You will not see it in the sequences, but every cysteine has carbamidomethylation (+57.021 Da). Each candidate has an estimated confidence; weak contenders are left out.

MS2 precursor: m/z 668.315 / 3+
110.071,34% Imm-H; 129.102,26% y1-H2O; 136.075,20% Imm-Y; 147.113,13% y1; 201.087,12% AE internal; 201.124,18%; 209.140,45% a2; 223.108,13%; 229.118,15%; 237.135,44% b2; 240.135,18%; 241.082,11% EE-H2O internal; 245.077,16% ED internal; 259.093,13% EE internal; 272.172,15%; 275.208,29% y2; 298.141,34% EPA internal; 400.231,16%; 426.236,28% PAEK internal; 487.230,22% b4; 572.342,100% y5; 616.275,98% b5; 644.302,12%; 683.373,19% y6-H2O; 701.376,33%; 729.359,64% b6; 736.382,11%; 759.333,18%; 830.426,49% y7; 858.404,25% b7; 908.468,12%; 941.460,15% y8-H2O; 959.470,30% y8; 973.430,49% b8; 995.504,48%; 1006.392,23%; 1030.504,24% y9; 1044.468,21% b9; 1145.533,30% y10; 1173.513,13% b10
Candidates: {"HVSYELEDAEEEPAEKK": "confident"}
Formula: C86H131N21O34 | Bonds covered: 11 of 16 | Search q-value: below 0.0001 | From protein: FACT complex subunit (FACT140, A0A125YHC4) | Protein positions: 505-521 | Residues the ladder does not order: H1-V2, S3-Y4, P13-E15

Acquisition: organism=Toxoplasma gondii ME49. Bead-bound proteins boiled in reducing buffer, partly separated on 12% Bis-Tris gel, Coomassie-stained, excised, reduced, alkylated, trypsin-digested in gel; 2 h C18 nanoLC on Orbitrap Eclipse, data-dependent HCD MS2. Sample conditions: strain: ME49; extract: in-gel tryptic digest. Enzymatic digestion was performed using trypsin. Data acquired on Orbitrap Eclipse.